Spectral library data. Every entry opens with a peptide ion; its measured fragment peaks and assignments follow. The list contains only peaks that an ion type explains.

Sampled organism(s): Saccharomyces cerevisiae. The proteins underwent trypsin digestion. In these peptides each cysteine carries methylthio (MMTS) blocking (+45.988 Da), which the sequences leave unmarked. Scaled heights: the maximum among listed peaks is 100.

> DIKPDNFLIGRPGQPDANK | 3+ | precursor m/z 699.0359
120.081; 23.8 [immonium F]
129.103; 100.0 [y1-H2O]
130.087; 5.0 [y1-NH3]
147.114; 9.9 [y1]
201.124; 14.8 [a2]
261.160; 12.9 [y2]
327.131; 4.3 [internal-PDN]
332.195; 6.3 [y3]
474.199; 3.9 [internal-PDNF]
544.275; 6.0 [y5]
580.305; 3.3 [y16+++]
587.282; 3.7 [internal-PDNFL]
623.002; 14.4 [y17+++]
675.363; 4.3 [b12-NH3++]
763.913; 4.9 [y14++]
821.429; 4.3 [y15++]
826.409; 6.3 [y8]
861.441; 8.6 [y16-NH3++]
869.952; 50.0 [y16++]
934.000; 5.8 [y17++]
1022.514; 4.1 [y10-NH3]
1039.534; 9.2 [y10]
1152.614; 6.9 [y11]
1265.707; 3.4 [y12]
Estimated confidence: 99%